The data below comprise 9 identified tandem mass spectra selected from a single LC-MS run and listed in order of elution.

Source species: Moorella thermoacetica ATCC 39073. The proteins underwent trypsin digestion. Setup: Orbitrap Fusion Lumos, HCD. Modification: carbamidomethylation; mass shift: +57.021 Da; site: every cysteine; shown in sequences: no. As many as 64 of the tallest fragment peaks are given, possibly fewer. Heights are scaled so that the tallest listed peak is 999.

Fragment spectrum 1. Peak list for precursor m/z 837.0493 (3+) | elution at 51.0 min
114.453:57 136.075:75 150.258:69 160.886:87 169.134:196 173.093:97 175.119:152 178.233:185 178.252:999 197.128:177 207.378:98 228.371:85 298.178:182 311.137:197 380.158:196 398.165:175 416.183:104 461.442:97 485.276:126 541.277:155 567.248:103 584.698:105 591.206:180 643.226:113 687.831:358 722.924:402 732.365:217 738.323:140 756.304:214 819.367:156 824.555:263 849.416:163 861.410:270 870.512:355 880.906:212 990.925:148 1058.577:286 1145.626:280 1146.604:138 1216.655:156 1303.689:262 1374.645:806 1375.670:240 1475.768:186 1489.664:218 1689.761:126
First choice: EAQSLGYAEADPTSDIEGDDAARK (0.90)
PTMs: none; Matched intensity: 31%
Identified fragments: imm Y (136.08), a2 (173.09), b3-H2O (311.14), b4-H2O (398.17), b4 (416.18), y13++ (687.83), y7 (732.37), y8 (861.41), y17++ (880.91), y19++ (990.93), y13 (1374.65), y14 (1489.66), y16 (1689.76)

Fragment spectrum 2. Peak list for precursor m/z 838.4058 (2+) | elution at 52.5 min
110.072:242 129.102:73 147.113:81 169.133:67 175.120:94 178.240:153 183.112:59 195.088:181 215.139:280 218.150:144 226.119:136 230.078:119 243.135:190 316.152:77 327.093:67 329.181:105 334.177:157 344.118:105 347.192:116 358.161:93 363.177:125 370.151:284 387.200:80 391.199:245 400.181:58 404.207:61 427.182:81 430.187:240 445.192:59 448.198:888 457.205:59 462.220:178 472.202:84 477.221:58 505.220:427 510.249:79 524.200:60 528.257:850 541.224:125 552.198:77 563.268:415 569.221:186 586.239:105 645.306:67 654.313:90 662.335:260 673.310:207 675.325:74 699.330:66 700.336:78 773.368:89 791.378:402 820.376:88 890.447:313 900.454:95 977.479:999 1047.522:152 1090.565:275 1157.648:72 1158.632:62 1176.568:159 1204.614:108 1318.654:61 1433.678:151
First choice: LEDNNLSVEVTDEAK (0.99)
PTMs: none; Matched intensity: 46%
Identified fragments: y1-H2O (129.10), y1 (147.11), a2 (215.14), y2 (218.15), int. DN (230.08), b2 (243.14), int. SVE (316.15), y3-H2O (329.18), int. DNN (344.12), y3 (347.19), b3 (358.16), y4-NH3 (445.19), int. DNNL (457.21), y4 (462.22), b4 (472.20), y5 (563.27), b5-NH3 (569.22), y6-NH3 (645.31), y6 (662.34), b6 (699.33), y7-H2O (773.37), y7 (791.38), y8 (890.45), y9 (977.48), y10 (1090.57), y11 (1204.61), y12 (1318.65), y13 (1433.68)

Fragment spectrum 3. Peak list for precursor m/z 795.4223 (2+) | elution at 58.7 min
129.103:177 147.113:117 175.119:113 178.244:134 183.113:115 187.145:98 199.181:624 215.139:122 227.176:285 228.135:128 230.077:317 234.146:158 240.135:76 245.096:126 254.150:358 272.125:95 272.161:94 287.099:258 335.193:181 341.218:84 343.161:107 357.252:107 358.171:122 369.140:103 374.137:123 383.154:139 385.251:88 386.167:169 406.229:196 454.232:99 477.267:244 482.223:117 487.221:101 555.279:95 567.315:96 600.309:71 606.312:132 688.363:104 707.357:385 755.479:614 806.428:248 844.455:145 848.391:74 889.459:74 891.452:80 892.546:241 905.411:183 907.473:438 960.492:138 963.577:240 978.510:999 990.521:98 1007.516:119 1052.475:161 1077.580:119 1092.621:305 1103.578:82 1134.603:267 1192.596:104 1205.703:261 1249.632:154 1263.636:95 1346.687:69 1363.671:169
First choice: LLNDGVATVTEAATSK (0.99)
PTMs: none; Matched intensity: 57%
Identified fragments: y1-H2O (129.10), y1 (147.11), a2 (199.18), b2 (227.18), int. LN (228.14), int. ND (230.08), y2 (234.15), int. VAT-H2O (254.15), int. DGV (272.13), int. VAT (272.16), int. NDG (287.10), y3 (335.19), b3 (341.22), int. LND (343.16), int. NDGV (386.17), y4 (406.23), y5 (477.27), y6 (606.31), y7 (707.36), y8 (806.43), y9-H2O (889.46), y9 (907.47), y10-H2O (960.49), y10 (978.51), y11 (1077.58), y12 (1134.60), y13 (1249.63), y14 (1363.67)

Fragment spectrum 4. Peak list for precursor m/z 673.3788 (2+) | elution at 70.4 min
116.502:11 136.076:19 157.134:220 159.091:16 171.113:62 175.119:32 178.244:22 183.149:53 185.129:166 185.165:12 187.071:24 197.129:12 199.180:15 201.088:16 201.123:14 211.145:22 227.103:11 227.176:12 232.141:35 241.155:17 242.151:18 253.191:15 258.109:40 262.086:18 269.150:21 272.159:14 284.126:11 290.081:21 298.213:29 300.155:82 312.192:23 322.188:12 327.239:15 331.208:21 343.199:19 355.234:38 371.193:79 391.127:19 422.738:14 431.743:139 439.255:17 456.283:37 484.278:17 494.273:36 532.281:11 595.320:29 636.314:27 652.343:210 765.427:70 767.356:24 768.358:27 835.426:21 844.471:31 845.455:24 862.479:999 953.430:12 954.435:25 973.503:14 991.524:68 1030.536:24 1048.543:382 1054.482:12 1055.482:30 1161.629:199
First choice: AILGEPIGTYVGR (0.99)
PTMs: none; Matched intensity: 84%
Identified fragments: imm Y (136.08), a2 (157.13), int. LG (171.11), y1 (175.12), int. PI-CO (183.15), b2 (185.13), int. GE (187.07), int. IL-CO (199.18), int. PI (211.15), int. EP (227.10), int. IL (227.18), y2 (232.14), int. IGT (272.16), int. GEP (284.13), b3 (298.21), int. LGE (300.16), a4 (327.24), y3 (331.21), b4 (355.23), y8-H2O++ (422.74), y8++ (431.74), a5 (456.28), b5 (484.28), y4 (494.27), int. PIGTY (532.28), y5 (595.32), y6 (652.34), y7 (765.43), y8-H2O (844.47), y8-NH3 (845.46), y8 (862.48), y9-H2O (973.50), y9 (991.52), y10-H2O (1030.54), y10 (1048.54), y11 (1161.63)
Probable second peptide in the scan: CETWMSSMVGR/2 at m/z 672.28, with b2 (290.08), b3 (391.13), y6 (636.31), y7 (767.36), y8 (953.43), y9 (1054.48)

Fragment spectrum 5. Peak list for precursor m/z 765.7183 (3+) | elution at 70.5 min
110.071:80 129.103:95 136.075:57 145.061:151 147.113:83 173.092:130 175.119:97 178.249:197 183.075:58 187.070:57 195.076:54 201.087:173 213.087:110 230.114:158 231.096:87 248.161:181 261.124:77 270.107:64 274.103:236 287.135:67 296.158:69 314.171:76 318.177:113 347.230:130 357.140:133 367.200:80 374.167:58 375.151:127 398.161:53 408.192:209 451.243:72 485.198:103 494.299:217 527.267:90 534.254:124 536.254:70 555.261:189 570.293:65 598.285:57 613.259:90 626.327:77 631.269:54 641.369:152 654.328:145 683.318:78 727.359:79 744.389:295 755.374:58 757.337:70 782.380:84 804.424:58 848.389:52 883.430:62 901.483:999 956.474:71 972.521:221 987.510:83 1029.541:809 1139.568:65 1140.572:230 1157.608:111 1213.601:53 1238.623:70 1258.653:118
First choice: EAIALMEHYHISGVPITDNGK (0.90)
PTMs: none; Matched intensity: 20%
Identified fragments: imm H (110.07), y1-H2O (129.10), imm Y (136.08), y1 (147.11), a2 (173.09), b2-H2O (183.08), b2 (201.09), b3-H2O (296.16), b3 (314.17), y3 (318.18), b4-H2O (367.20), y5 (534.25), b10++ (598.29), y7-NH3 (727.36), y7 (744.39), y10 (987.51)
Probable second peptide in the scan: SGETQGAPYFFVTK/2 at m/z 766.38, with b2 (145.06), y2 (248.16), b3 (274.10), y3 (347.23), b4 (375.15), y4 (494.30), b7 (631.27), y5 (641.37), y6 (804.42), y7 (901.48), y8 (972.52), y9 (1029.54), y10 (1157.61), y11 (1258.65)

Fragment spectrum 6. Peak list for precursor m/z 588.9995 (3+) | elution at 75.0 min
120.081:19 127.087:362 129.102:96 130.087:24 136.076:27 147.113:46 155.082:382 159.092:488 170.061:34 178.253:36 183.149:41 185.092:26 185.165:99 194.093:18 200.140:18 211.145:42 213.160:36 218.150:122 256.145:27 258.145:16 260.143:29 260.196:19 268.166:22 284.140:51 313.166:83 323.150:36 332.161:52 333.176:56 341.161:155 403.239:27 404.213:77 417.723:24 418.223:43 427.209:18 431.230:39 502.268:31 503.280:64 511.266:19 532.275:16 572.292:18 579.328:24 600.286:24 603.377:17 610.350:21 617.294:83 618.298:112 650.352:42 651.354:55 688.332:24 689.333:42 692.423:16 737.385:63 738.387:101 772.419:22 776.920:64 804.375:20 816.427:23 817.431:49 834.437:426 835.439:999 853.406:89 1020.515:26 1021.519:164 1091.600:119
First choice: VLTTMKPYEVIETIK (0.90)
PTMs: none; Matched intensity: 11%
Identified fragments: y1-H2O (129.10), y1-NH3 (130.09), imm Y (136.08), y1 (147.11), a2 (185.17), b2 (213.16), y2 (260.20), b9++ (532.28), y5 (603.38), y10++ (610.35), y13++ (776.92), y9 (1091.60)
Probable second peptide in the scan: GPWPSFVADAK/2 at m/z 587.80, with b2 (155.08), y2 (218.15), y3 (333.18), b3 (341.16), y4 (404.21), y5 (503.28), y6 (650.35), y7 (737.39), y8 (834.44), y9 (1020.52)

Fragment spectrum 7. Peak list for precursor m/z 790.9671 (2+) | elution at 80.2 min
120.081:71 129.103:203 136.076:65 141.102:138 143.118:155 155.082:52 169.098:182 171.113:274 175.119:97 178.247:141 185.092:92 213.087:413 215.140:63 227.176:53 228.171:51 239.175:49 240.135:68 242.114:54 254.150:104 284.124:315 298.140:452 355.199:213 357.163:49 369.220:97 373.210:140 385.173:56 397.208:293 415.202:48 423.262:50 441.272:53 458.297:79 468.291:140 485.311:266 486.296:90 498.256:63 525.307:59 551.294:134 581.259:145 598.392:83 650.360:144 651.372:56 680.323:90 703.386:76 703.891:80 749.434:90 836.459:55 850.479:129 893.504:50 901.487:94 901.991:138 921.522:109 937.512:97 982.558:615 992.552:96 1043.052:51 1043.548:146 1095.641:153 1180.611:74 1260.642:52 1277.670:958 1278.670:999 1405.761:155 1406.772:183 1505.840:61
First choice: LTGTIIPTADLPAAVK (0.90)
PTMs: none; Matched intensity: 22%
Identified fragments: y1-H2O (129.10), b2 (215.14), y2-H2O (228.17), b3-H2O (254.15), b4-H2O (355.20), b4 (373.21), a5 (458.30), b5-H2O (468.29), y5 (485.31), b5 (486.30), y6 (598.39), y10 (982.56), y11 (1095.64)
Probable second peptide in the scan: VAIPDAPAEVKPGMAATVVFQTR/3 at m/z 790.09, with b2 (171.11), y1 (175.12), y4 (551.29), y5 (650.36), y6 (749.43), y7 (850.48), y8 (921.52), y9 (992.55), y11 (1180.61), y12 (1277.67), y13 (1405.76)

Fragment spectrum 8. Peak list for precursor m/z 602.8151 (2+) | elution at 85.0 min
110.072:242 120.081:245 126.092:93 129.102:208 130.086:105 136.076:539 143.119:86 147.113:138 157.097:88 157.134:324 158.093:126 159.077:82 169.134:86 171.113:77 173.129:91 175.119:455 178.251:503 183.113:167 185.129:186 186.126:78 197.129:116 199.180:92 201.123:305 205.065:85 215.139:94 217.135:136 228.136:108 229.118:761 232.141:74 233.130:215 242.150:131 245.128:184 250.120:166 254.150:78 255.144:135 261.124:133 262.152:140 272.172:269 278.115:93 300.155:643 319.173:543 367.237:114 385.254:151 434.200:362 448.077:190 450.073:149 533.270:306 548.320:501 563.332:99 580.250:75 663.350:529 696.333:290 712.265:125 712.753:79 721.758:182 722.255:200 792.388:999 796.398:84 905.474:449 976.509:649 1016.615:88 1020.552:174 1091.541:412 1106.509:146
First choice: LDALEDYLPR (0.99)
PTMs: none; Matched intensity: 50%
Identified fragments: imm Y (136.08), int. AL-CO (157.13), y1-NH3 (158.09), y1 (175.12), int. AL (185.13), a2 (201.12), b2 (229.12), y2-NH3 (255.14), y2 (272.17), b3 (300.16), y3 (385.25), y4 (548.32), y5 (663.35), y6 (792.39), y7 (905.47), y8 (976.51), y9 (1091.54)

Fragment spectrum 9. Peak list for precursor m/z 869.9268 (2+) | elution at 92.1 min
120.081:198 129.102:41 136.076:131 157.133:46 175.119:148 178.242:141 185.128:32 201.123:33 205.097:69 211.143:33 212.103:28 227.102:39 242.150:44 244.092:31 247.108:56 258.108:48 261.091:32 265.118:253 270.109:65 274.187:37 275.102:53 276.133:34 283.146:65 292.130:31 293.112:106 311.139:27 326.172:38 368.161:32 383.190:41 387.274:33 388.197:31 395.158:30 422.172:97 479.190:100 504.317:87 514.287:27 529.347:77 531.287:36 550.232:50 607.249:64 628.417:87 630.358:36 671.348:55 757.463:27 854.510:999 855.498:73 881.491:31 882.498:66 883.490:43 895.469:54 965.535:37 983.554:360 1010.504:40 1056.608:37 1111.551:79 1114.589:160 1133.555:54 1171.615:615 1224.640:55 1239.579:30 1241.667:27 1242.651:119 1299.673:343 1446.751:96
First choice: EYFGAGMEPEVAAIVR (0.99)
PTMs: none; Matched intensity: 77%
Identified fragments: imm F (120.08), imm Y (136.08), int. AI-CO (157.13), y1 (175.12), int. AI (185.13), int. FG (205.10), int. EP (227.10), int. VAA (242.15), int. ME (261.09), a2 (265.12), y2 (274.19), b2-H2O (275.10), int. FGA (276.13), int. YF-CO (283.15), b2 (293.11), int. YF (311.14), int. PEV (326.17), int. YFG (368.16), y3 (387.27), b3-H2O (422.17), b4-H2O (479.19), y5 (529.35), b5-H2O (550.23), b6-H2O (607.25), y6 (628.42), y7 (757.46), y8 (854.51), y9-H2O (965.54), y9 (983.55), y10 (1114.59), y11 (1171.62), y12-H2O (1224.64), y12 (1242.65), y13 (1299.67), y14 (1446.75)